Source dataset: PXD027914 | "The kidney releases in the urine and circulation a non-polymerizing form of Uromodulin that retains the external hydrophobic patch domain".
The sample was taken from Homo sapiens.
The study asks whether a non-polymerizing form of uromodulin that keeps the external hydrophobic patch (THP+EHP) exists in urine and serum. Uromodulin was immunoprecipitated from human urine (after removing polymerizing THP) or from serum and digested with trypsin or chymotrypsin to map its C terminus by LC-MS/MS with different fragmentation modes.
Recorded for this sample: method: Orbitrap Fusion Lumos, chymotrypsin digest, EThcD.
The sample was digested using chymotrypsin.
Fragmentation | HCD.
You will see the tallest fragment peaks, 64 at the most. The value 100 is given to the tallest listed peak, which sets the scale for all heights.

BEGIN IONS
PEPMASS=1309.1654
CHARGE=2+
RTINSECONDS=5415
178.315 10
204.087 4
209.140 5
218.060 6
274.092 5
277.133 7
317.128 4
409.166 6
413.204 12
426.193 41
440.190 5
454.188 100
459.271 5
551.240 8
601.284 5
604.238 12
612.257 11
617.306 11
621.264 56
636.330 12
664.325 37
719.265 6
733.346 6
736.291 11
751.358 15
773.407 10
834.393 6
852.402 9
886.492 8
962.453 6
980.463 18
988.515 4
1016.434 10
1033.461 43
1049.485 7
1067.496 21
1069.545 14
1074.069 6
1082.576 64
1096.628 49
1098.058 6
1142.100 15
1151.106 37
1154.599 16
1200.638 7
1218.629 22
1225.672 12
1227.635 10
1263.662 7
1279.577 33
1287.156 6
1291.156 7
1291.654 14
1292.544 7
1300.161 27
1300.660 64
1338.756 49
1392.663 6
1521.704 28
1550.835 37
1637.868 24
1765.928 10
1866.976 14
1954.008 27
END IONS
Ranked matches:
#1 GC[+57.0215]VHPISTQSPDLEPILRHGIQY	secure, 99%
Mods: carbamidomethylation on C2
Monoisotopic mass: 2616.3119 Da
Mass error: +1.7 ppm
Explained intensity: 78%
Bond coverage: 19 of 22
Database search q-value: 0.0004
Protein match: Kininogen-1 (KNG1, P01042)
Identified fragments: b(2) at 218.060 | b(3) at 317.128 | internal-SPDL at 413.204 | a(4) at 426.193 | b(4) at 454.188 | b(5) at 551.240 | y(5) at 617.306 | a(6) at 636.330 | b(6) at 664.325 | b(7)-H2O at 733.346 | b(7) at 751.358 | y(6) at 773.407 | b(8)-H2O at 834.393 | b(8) at 852.402 | y(7) at 886.492 | b(9)-H2O at 962.453 | b(9) at 980.463 | b(10)-H2O at 1049.485 | b(10) at 1067.496 | b(19)^2+ at 1069.545 | y(19)-NH3^2+ at 1074.069 | y(19)^2+ at 1082.576 | y(9) at 1096.628 | b(20)^2+ at 1098.058 | y(20)-H2O^2+ at 1142.100 | y(20)^2+ at 1151.106 | b(21)^2+ at 1154.599 | y(21)^2+ at 1200.638 | b(22)^2+ at 1218.629 | y(10) at 1225.672 | b(12) at 1279.577 | parent-H2O^2+ at 1300.161 | parent-NH3^2+ at 1300.660 | y(11) at 1338.756 | b(13) at 1392.663 | b(14) at 1521.704 | y(13) at 1550.835 | y(14) at 1637.868 | y(15) at 1765.928 | y(16) at 1866.976 | y(17) at 1954.008